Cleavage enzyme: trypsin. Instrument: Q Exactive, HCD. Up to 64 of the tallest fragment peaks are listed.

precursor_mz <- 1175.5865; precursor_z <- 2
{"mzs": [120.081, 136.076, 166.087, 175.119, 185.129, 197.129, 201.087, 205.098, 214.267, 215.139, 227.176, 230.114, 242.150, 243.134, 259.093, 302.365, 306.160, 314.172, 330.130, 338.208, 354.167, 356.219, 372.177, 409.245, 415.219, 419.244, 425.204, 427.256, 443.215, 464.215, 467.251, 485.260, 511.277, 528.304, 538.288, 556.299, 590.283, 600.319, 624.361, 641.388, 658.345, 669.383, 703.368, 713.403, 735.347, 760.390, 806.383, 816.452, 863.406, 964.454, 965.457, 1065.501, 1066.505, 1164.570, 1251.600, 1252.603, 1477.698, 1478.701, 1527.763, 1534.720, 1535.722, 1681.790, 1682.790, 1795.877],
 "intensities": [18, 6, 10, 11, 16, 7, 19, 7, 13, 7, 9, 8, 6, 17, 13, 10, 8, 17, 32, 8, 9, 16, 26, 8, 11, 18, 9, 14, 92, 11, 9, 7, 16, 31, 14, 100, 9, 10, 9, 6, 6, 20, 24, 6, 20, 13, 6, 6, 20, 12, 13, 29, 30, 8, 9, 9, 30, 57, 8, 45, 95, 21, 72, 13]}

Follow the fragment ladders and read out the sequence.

For precursor m/z 1175.5865 and charge 2+: neutral mass 2349.158 Da.

y ions read from the C-terminal end; the starting point is water plus a proton (19.018):
y1 175.119: +156.101 = R
y2 306.160: +131.041 = M
y3 419.244: +113.084 = L/I
y 735.347: +316.103 = a gap that this step does not resolve
y 806.383: +71.036 = A
y 863.406: +57.023 = G
y 964.454: +101.048 = T
y 1065.501: +101.047 = T
y 1164.570: +99.069 = V
y 1251.600: +87.030 = S
y 1477.698: +226.098 = a gap that may be E + P (this step gives no order)
y 1534.720: +57.022 = G
y 1681.790: +147.070 = F
Between the last y ion and the whole peptide (MH+): 668.38 = a gap that this step does not resolve

b-ion ladder, read starting at the N-terminus, from a single proton (1.007):
b2 185.129: +184.122 = a gap that may be A + L/I (this step gives no order)
b3 314.172: +129.043 = E
b4 443.215: +129.043 = E
b5 556.299: +113.084 = L/I
b6 669.383: +113.084 = L/I
b7 816.452: +147.069 = F

Together the steps give [184.122 Da]EELLFG[226.098 Da]SVTTGA[316.103 Da]LMR, with each open stretch written as its mass. Mass does not tell L from I, so L stands for either.

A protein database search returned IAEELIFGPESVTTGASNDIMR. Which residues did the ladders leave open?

184.122: IA, 184.121 by calculation
226.098: PE, 226.095 by calculation
316.103: SND, 316.102 by calculation
Its calculated mass is 2349.152 Da, and the precursor gives 2349.158.

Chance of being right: 99%
Matched peaks:
* 120.081 = immonium F
* 175.119 = y1
* 185.129 = b2
* 201.087 = int(AE)
* 205.098 = int(FG)
* 215.139 = int(EL-CO)
* 227.176 = int(LI)
* 230.114 = int(TGA)
* 243.134 = int(EL)
* 259.093 = int(EE)
* 306.160 = y2
* 314.172 = b3
* 330.130 = int(AEE)
* 338.208 = int(ELI-H2O)
* 354.167 = int(EEL-H2O)
* 356.219 = int(ELI)
* 372.177 = int(EEL)
* 415.219 = a4
* 419.244 = y3
* 425.204 = b4-H2O
* 443.215 = b4
* 485.260 = int(EELI)
* 528.304 = a5
* 538.288 = b5-H2O
* 556.299 = b5
* 641.388 = a6
* 669.383 = b6
* 735.347 = y6
* 806.383 = y7
* 816.452 = b7
* 863.406 = y8
* 964.454 = y9
* 965.457 = y9 isotope
* 1065.501 = y10
* 1066.505 = y10 isotope
* 1164.570 = y11
* 1251.600 = y12
* 1252.603 = y12 isotope
* 1477.698 = y14
* 1534.720 = y15
* 1681.790 = y16